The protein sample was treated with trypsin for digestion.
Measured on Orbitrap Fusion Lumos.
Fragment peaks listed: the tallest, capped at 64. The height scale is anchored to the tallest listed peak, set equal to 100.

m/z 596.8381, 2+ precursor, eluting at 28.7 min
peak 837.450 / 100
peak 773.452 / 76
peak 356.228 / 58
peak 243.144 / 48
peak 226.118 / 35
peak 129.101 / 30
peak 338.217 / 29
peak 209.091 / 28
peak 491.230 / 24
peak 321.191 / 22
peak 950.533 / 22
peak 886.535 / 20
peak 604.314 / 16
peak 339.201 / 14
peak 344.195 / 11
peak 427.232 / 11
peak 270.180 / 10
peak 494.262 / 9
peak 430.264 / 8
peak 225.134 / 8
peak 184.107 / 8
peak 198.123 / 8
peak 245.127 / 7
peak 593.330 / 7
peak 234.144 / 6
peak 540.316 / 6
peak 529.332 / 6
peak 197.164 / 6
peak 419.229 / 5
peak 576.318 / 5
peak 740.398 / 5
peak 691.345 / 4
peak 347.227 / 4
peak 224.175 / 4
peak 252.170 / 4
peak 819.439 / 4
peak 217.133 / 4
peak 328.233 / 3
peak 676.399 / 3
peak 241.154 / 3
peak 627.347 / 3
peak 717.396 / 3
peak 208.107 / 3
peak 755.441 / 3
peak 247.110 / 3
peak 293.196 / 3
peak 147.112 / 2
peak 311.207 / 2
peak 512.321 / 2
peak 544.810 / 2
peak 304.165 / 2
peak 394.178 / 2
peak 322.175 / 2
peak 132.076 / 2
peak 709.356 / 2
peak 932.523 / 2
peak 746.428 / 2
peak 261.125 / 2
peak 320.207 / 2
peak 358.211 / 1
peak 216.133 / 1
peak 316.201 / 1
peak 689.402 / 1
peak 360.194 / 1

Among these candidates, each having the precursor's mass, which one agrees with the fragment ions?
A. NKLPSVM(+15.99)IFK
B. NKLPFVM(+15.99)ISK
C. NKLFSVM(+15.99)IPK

Best fit: B
Matching the b and y ions to the spectrum gives 8 for A, 11 for B and 7 for C.

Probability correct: 99%
Fragment ions:
mz,ion
129.10,y1-H2O
147.11,y1
216.13,y2-H2O
217.13,PF-CO internal
225.13,b2-H2O
226.12,b2-NH3
234.14,y2
243.14,b2
245.13,PF internal
247.11,VM(+15.99) internal
261.13,M(+15.99)I internal
328.23,a3
338.22,b3-H2O
339.20,b3-NH3
344.20,PFV internal
347.23,y3
356.23,b3
358.21,LPF internal
360.19,VM(+15.99)I internal
394.18,FVM(+15.99) internal
419.23,y7++
430.26,y4-CH4SO
491.23,PFVM(+15.99) internal
494.26,y4
529.33,y5-CH4SO
593.33,y5
604.31,PFVM(+15.99)I internal
676.40,y6-CH4SO
691.35,PFVM(+15.99)IS internal
740.40,y6
773.45,y7-CH4SO
819.44,y7-H2O
837.45,y7
886.54,y8-CH4SO
932.52,y8-H2O
950.53,y8